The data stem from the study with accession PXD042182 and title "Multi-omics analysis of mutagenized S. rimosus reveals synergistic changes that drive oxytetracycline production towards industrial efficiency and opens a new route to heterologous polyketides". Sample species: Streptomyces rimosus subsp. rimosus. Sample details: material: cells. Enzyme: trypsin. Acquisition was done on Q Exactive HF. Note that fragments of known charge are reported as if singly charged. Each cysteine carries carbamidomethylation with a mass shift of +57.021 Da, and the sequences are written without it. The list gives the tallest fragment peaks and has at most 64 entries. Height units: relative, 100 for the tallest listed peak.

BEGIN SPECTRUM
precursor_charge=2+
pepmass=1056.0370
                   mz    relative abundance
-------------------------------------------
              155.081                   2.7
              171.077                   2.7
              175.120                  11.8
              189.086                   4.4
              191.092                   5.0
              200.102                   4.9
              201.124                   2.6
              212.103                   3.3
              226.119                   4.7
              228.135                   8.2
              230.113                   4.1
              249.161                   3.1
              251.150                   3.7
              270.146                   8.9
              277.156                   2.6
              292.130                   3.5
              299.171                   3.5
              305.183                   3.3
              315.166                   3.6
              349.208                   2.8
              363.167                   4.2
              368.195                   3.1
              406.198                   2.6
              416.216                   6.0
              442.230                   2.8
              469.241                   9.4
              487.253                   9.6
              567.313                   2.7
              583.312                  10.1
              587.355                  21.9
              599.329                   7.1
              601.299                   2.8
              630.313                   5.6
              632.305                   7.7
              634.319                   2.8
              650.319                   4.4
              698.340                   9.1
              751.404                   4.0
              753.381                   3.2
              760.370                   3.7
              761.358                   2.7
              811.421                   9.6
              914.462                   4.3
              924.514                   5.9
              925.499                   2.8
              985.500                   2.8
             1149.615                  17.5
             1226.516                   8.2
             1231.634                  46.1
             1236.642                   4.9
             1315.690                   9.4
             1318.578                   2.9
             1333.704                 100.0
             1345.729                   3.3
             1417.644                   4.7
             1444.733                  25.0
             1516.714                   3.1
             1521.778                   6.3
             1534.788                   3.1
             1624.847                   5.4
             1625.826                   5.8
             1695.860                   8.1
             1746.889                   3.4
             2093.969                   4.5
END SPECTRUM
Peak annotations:
y3 +TTK	349.208
y5 +YA	583.312
y6 +D	698.340
y7 +L	811.421
y8 +L	924.514
y10 +PQ	1149.615
y11 +S	1236.642
y12 +P	1333.704
y14 +YQ	1624.847
y15 +A	1695.860
b2 +TS	189.086
b4 +VQ	416.216
b5 +A	487.253
b6 +Y	650.319
y12-H2O	1315.690
y13-NH3	1444.733
b2-H2O	171.077
b3-H2O	270.146
b5-H2O	469.241
b6-H2O	632.305
b7-H2O	760.370
b7-NH3	761.358
int(QA)	200.102
int(QP)	226.119
int(VQ)	228.135
int(YQ)	292.130
int(VQA)	299.171
int(SVQ)	315.166
int(QAY)	363.167
int(PQLLD)	567.313
Peptide: TSVQAYQPSPQLLDYATTK
ID confidence: near certain, 99%
Could also be: none close
Modified residues: none
Theoretical neutral mass: 2110.0582 Da
Precursor mass error: +0.6 ppm
Bond coverage: 12 of 18
Source protein: Oxidoreductase YghA (yghA, A0ABY3ZC41)
Residues: 188-206
Residues the ladder does not order: T1-S2, V3-Q4, P10-Q11, Y15-A16, T17-K19